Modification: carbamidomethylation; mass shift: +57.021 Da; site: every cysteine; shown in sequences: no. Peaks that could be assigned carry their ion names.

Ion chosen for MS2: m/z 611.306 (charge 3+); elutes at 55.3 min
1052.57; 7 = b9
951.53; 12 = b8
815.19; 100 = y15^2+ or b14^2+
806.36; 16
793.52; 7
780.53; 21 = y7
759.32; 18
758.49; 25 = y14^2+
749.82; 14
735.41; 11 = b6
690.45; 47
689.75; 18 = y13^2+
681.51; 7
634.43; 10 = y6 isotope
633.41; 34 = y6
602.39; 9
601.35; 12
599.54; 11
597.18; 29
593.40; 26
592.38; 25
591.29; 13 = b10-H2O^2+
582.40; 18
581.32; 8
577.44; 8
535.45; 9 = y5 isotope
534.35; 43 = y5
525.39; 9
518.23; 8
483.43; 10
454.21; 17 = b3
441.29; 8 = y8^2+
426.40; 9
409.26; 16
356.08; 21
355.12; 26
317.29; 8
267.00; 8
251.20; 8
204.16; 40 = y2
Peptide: (+43.01)-CLHPLASETFVSKDGK
Probability correct: 0.85
Modified residues: carbamylation on the N-terminus
Formula: C79H126N22O26S
Intensity explained: 49%
Bond coverage: 8 of 15
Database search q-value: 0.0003
Species: Mus musculus

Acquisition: The sample analysed here came from Mus musculus. The sample: strain: C57BL/6J; material: soleus muscle; treatment: spaceflight. Digest: trypsin. For these measurements the instrument was LTQ Orbitrap Elite. Expect fragment mass errors of up to 0.5 m/z.